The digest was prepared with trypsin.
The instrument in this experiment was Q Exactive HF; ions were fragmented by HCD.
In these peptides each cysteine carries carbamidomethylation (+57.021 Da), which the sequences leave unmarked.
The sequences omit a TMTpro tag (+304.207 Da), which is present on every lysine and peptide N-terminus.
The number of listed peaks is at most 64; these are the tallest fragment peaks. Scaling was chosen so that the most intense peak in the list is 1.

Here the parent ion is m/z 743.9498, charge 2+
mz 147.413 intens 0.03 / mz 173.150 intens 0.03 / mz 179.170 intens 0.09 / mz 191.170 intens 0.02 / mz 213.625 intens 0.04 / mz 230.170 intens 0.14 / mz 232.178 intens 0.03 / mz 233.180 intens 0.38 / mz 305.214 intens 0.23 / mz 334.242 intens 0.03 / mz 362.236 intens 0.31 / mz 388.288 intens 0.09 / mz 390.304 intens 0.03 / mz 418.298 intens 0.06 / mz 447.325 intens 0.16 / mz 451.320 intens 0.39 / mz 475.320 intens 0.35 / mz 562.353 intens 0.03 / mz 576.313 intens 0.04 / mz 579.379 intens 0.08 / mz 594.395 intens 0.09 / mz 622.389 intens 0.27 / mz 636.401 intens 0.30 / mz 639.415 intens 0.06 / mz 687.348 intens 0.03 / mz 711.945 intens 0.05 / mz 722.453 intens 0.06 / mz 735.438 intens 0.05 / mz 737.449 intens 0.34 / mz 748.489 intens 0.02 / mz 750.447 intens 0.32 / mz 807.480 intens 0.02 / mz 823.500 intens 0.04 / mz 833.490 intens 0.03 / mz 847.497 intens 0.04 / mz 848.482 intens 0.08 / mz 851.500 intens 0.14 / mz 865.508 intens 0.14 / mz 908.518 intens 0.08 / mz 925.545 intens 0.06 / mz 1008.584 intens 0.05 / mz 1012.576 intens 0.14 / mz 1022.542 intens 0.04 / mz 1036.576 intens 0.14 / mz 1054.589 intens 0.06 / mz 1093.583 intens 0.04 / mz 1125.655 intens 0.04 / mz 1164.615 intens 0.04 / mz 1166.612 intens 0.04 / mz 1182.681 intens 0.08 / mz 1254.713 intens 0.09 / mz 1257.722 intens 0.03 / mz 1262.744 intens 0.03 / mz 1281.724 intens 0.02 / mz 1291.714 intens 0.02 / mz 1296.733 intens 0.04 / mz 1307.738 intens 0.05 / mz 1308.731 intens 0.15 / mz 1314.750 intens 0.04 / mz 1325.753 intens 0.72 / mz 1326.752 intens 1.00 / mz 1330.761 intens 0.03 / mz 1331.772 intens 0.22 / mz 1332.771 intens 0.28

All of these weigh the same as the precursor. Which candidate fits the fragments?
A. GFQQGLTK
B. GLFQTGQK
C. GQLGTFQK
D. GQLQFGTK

Choice B, GLFQTGQK. For the b and y ions, the match counts are 4 for A, 14 for B, 6 for C and 4 for D.

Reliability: almost certain, 99%
Annotated peaks: cleaved tag = 305.214, a(1) = 334.242, b(1) = 362.236, a(2) = 447.325, y(1) = 451.320, b(2) = 475.320, y(2)-NH3 = 562.353, y(2) = 579.379, a(3) = 594.395, b(3) = 622.389, y(3) = 636.401, a(4) = 722.453, precursor-NH3(2+) = 735.438, y(4) = 737.449, b(4) = 750.447, a(5) = 823.500, b(5)-H2O = 833.490, y(5)-H2O = 847.497, y(5)-NH3 = 848.482, b(5) = 851.500, y(5) = 865.508, b(6) = 908.518, a(7) = 1008.584, y(6) = 1012.576, b(7) = 1036.576, y(7) = 1125.655